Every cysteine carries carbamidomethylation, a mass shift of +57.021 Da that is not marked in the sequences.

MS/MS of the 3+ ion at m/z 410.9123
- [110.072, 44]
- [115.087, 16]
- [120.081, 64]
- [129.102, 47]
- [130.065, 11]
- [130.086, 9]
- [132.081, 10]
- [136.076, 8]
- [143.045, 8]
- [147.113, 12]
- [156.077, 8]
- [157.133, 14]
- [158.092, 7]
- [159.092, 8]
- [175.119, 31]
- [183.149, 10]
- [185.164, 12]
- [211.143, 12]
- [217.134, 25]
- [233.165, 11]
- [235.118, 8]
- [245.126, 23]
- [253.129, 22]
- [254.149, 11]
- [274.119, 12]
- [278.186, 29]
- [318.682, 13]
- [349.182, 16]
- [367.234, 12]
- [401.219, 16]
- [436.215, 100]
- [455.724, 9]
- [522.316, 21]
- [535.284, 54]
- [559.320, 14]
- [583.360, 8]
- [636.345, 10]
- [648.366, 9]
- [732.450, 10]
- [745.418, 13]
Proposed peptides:
1. IKPFPLVSSSR	99%
Elemental formula: C57H95N15O15
Precursor mass error: +1.5 ppm
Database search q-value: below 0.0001
Observed mass: 1229.715 Da
Order taken from the database: K2-F4
Labelled peaks: 436.215 -> y4 | 120.081 -> imm F | 535.284 -> y5 | 175.119 -> y1 | 245.126 -> y2-NH3 | 349.182 -> y3 | 559.320 -> y10++ | 745.418 -> y7 | 211.143 -> internal-PL | 183.149 -> internal-PL-CO | 648.366 -> y6 | 583.360 -> b5 | 158.092 -> y1-NH3

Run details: The sample analysed here came from Homo sapiens. Protease: trypsin. The instrument in this experiment was Q Exactive Plus; ions were fragmented by HCD.